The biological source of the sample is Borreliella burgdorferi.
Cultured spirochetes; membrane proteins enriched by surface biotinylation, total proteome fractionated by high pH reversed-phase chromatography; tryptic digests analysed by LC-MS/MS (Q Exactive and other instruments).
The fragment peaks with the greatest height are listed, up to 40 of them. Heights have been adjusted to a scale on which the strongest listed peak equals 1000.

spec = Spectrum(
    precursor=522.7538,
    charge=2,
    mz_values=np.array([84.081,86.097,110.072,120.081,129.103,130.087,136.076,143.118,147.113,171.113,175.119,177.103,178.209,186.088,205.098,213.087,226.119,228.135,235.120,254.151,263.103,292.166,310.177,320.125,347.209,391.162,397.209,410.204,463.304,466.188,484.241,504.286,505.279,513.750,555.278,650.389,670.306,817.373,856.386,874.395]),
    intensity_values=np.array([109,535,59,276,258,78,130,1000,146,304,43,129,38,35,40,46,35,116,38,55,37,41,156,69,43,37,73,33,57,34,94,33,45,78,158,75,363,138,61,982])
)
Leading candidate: no reliable match
Precursor neutral mass: 1043.493 Da